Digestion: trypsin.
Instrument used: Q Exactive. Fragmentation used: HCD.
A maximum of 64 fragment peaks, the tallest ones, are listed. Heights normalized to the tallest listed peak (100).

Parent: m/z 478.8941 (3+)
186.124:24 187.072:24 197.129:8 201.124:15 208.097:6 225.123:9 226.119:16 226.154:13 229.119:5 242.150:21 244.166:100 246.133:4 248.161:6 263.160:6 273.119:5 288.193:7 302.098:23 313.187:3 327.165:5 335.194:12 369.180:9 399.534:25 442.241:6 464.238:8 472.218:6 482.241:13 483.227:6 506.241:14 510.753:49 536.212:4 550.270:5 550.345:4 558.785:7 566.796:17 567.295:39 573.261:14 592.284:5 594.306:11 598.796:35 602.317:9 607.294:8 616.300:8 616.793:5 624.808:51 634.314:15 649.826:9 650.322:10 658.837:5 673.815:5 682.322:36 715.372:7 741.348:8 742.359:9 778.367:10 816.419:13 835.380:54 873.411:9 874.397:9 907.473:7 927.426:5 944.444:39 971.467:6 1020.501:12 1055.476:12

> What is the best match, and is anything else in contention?
ADDLGKGGNE[Methyl]ESTK (probable); or ADDLGKGGNEE[Methyl]STK (unlikely)
Localization is not certain.

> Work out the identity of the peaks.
[(187.072, "b2"), (248.161, "y2"), (302.098, "b3"), (335.194, "y3"), (464.238, "y4"), (482.241, "y9^2"), (510.753, "y10^2"), (558.785, "y11-NH3^2"), (567.295, "y11^2"), (607.294, "y5"), (616.300, "y12-NH3^2"), (624.808, "y12^2"), (673.815, "y13-NH3^2"), (682.322, "y13^2"), (778.367, "y7"), (835.380, "y8"), (1020.501, "y10")]

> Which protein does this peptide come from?
Superoxide dismutase [Cu-Zn] (SOD1, P00441), residues 124 to 137.

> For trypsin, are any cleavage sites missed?
Total missed: 1 (after K6).